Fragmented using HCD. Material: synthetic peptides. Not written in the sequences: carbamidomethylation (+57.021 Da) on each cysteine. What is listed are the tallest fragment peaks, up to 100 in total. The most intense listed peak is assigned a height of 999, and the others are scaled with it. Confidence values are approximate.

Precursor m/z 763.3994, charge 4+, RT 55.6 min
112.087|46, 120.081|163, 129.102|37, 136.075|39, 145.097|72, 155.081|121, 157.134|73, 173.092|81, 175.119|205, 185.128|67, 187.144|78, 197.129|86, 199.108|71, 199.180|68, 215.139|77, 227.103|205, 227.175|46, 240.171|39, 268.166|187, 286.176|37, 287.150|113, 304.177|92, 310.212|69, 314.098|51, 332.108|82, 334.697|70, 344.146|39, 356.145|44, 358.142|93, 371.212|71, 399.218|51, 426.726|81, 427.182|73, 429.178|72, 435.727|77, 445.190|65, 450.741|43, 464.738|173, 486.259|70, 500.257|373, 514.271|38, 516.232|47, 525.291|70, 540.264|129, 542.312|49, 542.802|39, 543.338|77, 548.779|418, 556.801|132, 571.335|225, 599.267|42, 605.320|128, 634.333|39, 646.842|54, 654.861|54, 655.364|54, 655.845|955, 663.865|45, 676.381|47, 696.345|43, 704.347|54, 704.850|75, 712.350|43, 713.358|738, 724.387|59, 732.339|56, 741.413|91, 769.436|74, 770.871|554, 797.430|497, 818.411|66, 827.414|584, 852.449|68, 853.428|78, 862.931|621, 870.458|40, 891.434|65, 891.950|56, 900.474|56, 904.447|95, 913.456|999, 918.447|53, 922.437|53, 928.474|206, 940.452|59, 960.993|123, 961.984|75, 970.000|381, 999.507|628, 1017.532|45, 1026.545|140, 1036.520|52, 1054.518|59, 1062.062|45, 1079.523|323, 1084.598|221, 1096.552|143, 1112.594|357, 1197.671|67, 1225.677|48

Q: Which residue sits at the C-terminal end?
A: Arginine (R)

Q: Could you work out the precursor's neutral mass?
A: The calculation (m/z − 1.00728) × 4 returns 3049.568 Da.

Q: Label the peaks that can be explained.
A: 175.119 = y(1)+ +R | 542.312 = y(5)+ | 741.413 = y(7)+ +AQ | 371.212 = y(7)++ | 870.458 = y(8)+ +E | 435.727 = y(8)++ | 1096.552 = y(10)+ +PE | 548.779 = y(10)++ | 605.320 = y(11)++ +L | 655.845 = y(12)++ +T | 713.358 = y(13)++ +D | 770.871 = y(14)++ +D | 827.414 = y(15)++ +L | 862.931 = y(16)++ +A | 913.456 = y(17)++ +T | 970.000 = y(18)++ +L | 1062.062 = y(20)++ +AL | 304.177 = b(2)+ +FR | 571.335 = b(5)+ +PGL | 334.697 = b(6)++ +P | 797.430 = b(7)+ +E | 399.218 = b(7)++ | 928.474 = b(8)+ +M | 464.738 = b(8)++ | 999.507 = b(9)+ +A | 500.257 = b(9)++ | 1112.594 = b(10)+ +L | 556.801 = b(10)++ | 1225.677 = b(11)+ +L | 663.865 = b(12)++ +T | 1026.545 = b(19)++ | 525.291 = y(5)-NH3+ | 724.387 = y(7)-NH3+ | 852.449 = y(8)-H2O+ | 853.428 = y(8)-NH3+ | 426.726 = y(8)-H2O++ | 1079.523 = y(10)-NH3+ | 540.264 = y(10)-NH3++ | 646.842 = y(12)-H2O++ | 704.347 = y(13)-H2O++ | 704.850 = y(13)-NH3++ | 818.411 = y(15)-H2O++ | 904.447 = y(17)-H2O++ | 960.993 = y(18)-H2O++ | 287.150 = b(2)-NH3+ | 654.861 = b(12)-H2O++ | 1017.532 = b(19)-H2O++ | 543.338 = a(5)+ | 769.436 = a(7)+ | 900.474 = a(8)+ | 1084.598 = a(10)+ | 145.097 = int TA-CO | 155.081 = int PG | 157.134 = int AL-CO | 173.092 = int TA | 185.128 = int AL | 187.144 = int LT-CO | 197.129 = int LT-H2O | 199.108 = int PE-CO | 199.180 = int LL-CO | 215.139 = int LT | 227.103 = int PE | 227.175 = int LL | 268.166 = int PGL | 286.176 = int LTA | 314.098 = int DDT-H2O | 332.108 = int DDT | 344.146 = int LDD | 356.145 = int PEE | 358.142 = int PEM | 427.182 = int PEEA | 429.178 = int PEMA | 445.190 = int LDDT | 112.087 = Imm-R-NH3 | 120.081 = Imm-F | 655.364 = b(12)-H2O++ M+1

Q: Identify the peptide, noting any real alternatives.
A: FRPGLPEMALLTALDDTLPEEAQGPGRR
Probability correct: 99%

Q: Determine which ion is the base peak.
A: The identity of the m/z 913.456 peak is y(17)++: the last 17 residues (TALDDTLPEEAQGPGRR), charge 2+.

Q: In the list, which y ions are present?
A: y1, y5, y7, y8, y10, y11, y12, y13, y14, y15, y16, y17, y18 and y20.